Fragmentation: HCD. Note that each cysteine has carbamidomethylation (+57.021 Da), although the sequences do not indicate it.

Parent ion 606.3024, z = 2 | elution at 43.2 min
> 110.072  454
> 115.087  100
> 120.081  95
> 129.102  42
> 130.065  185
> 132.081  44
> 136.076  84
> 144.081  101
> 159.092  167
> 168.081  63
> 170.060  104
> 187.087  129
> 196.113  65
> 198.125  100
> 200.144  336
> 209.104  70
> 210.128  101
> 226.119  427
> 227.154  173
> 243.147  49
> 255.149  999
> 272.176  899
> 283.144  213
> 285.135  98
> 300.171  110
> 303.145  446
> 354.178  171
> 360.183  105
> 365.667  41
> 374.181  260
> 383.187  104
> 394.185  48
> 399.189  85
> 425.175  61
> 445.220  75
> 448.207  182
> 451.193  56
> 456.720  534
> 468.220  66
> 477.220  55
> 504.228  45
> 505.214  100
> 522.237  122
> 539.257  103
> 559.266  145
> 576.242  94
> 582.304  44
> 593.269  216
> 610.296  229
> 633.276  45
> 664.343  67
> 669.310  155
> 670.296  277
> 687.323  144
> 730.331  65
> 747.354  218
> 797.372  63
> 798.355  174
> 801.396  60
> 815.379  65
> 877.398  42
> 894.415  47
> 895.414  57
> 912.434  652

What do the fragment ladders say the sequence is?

Precursor at m/z 606.3024 and 2+, hence neutral mass 1210.590 Da.

y-ion series, C-terminus onward, starting at 19.018 (water plus a proton):
y2 303.145: +284.127 = a gap, perhaps F + H
y3 374.181: +71.036 = A
y4 445.220: +71.039 = A
y5 559.266: +114.046 = N
y6 687.323: +128.057 = Q
y7 815.379: +128.056 = Q
y8 912.434: +97.055 = P
Last y -> MH+ (whole peptide): 299.16 = a gap, perhaps L/I + W

That gives <299.16>PQQNAA<284.127>; these steps do not settle the rest.

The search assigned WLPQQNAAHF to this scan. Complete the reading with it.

WL accounts for the 299.16 gap (calc. 299.163).
HF accounts for the 284.127 gap (calc. 284.127).
Peptide mass: 1210.588 Da (calculated).

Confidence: 0.99
Interpreted peaks:
| m/z | ion |
|---|---|
| 110.072 | H immonium |
| 120.081 | F immonium |
| 159.092 | W immonium |
| 198.125 | int(PQ-CO) |
| 209.104 | int(AH) |
| 226.119 | int(PQ) |
| 272.176 | a_2 |
| 285.135 | y_2-H2O |
| 300.171 | b_2 |
| 303.145 | y_2 |
| 354.178 | int(PQQ) |
| 374.181 | y_3 |
| 394.185 | int(NAAH) |
| 445.220 | y_4 |
| 448.207 | y_8-NH3++ |
| 456.720 | y_8++ |
| 468.220 | int(PQQN) |
| 539.257 | int(PQQNA) |
| 559.266 | y_5 |
| 610.296 | int(PQQNAA) |
| 670.296 | y_6-NH3 |
| 687.323 | y_6 |
| 798.355 | y_7-NH3 |
| 815.379 | y_7 |
| 895.414 | y_8-NH3 |
| 912.434 | y_8 |